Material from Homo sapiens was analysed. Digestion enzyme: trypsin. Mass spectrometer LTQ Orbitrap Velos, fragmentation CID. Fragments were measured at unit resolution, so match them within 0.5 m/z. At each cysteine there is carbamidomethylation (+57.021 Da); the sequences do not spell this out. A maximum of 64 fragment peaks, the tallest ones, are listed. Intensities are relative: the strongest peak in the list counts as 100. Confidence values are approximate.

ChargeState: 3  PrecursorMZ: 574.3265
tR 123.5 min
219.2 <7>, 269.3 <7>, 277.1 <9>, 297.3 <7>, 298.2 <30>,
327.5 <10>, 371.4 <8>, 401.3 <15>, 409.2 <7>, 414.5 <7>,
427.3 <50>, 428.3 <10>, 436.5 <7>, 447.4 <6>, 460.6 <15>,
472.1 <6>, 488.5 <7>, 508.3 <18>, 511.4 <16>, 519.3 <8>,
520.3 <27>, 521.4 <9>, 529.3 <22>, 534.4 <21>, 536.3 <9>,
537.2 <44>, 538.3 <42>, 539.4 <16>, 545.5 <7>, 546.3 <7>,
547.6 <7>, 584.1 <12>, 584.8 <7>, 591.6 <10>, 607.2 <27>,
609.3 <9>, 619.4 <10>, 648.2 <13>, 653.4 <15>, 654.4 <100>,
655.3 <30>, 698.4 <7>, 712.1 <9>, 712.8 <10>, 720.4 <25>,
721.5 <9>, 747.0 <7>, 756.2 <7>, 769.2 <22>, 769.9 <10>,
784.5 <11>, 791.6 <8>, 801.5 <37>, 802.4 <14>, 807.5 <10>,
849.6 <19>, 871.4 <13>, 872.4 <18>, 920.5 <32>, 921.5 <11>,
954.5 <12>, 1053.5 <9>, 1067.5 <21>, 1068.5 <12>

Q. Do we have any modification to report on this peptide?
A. Yes. Modification list: a heavy SILAC label on K2 and a heavy SILAC label on R14.

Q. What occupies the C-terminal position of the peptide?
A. Arginine (R)

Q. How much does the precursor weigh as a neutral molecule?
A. It is 1719.958 Da, since (m/z − 1.00728) × 3 gives that value.

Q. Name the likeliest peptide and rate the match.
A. VK[Label:13C(6)15N(2)]EEIIEAFVQELR[Label:13C(6)15N(4)]
ID confidence: high

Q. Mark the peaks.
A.
  219.2 b2-NH3
  298.2 y2
  401.3 y6^2
  409.2 y3-H2O
  427.3 y3
  428.3 y3 isotope
  460.6 b8^2
  534.4 b9^2
  584.1 b10^2
  607.2 b5
  648.2 b11^2
  654.4 y5
  655.3 y5 isotope
  720.4 b6
  721.5 b6 isotope
  769.2 b13^2
  801.5 y6
  802.4 y6 isotope
  849.6 b7
  872.4 y7
  920.5 b8
  921.5 b8 isotope
  1067.5 b9
  1068.5 b9 isotope

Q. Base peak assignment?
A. The signal at m/z 654.4 corresponds to y5, namely the last 5 residues (VQELR), charge 1+.

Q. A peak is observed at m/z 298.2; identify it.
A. What appears at m/z 298.2 is y2, namely the last 2 residues (LR), charge 1+.